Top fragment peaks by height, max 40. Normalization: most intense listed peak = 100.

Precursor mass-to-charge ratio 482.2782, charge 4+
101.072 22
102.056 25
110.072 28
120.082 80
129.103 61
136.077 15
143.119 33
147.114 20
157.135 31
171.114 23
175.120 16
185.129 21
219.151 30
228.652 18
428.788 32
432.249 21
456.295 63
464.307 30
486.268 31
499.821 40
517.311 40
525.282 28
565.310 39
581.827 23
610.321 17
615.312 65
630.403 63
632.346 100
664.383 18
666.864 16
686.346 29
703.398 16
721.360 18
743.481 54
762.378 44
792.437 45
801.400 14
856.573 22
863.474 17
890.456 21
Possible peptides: {"LRSEEANQAALLLDRVK": 0.99}
Elemental formula: C82H144N26O27
Precursor mass error: +7.4 ppm
Backbone bonds with an ion: 10 of 16
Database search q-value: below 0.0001
Species: Acididesulfobacillus acetoxydans
Precursor neutral mass: 1925.084 Da
Residues the ladder does not order: L1-E4, N7-Q8, D14-V16
Ions assigned:
101.072 22 Imm-Q
102.056 25 Imm-E
110.072 28 ?
120.082 80 ?
129.103 61 y1-H2O
136.077 15 ?
143.119 33 ?
147.114 20 y1
157.135 31 ?
171.114 23 ?
175.120 16 ?
185.129 21 ?
219.151 30 ?
228.652 18 ?
428.788 32 y7 2+
432.249 21 ?
456.295 63 ?
464.307 30 y8 2+
486.268 31 b4
499.821 40 y9 2+
517.311 40 y4
525.282 28 ?
565.310 39 ?
581.827 23 ?
610.321 17 ?
615.312 65 b5
630.403 63 y5
632.346 100 ?
664.383 18 ?
666.864 16 ?
686.346 29 b6
703.398 16 ?
721.360 18 ?
743.481 54 y6
762.378 44 ?
792.437 45 ?
801.400 14 ?
856.573 22 y7
863.474 17 ?
890.456 21 ?

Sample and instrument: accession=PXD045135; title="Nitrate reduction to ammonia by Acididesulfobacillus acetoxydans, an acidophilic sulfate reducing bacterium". The sample originates from Acididesulfobacillus acetoxydans. The peptides result from digestion with trypsin. Note that the data were acquired on Orbitrap Exploris 480 with HCD fragmentation.